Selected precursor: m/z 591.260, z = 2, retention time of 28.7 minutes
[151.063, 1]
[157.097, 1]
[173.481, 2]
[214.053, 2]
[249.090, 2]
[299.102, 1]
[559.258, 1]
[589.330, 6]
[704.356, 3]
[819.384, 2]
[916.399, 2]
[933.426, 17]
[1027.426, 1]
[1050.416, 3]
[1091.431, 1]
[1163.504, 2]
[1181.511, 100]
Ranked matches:
1) TM[+15.9949]NDDARTEL, probability 0.99
Mods: oxidation on M2
Monoisotopic mass: 1180.5030 Da
Explained intensity: 91%
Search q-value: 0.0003
Protein match: Protein AATF (AATF, Q9NY61)
Protein positions: 534-543
Order not fixed by the main ion series: T1-M2, A6-E9
Matched peaks: y5 at 589.33 | y6 at 704.36 | y7 at 819.38 | y8 at 933.43 | b2 at 249.09 | b9 at 1050.42 | y8-NH3 at 916.40 | p-CH4SO++ at 559.26 | p at 1181.51

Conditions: Sampled organism(s): Homo sapiens. Sample conditions: run type: fraction series; strain: SK-N-MC expressing HLA-A*02:01; material: cells; health: Ewing sarcoma; treatment: untreated; extract: HLA class I peptides (bb7.2 immunoprecipitation); fraction: 3. Protease digestion: not performed. Instrument | Orbitrap Fusion.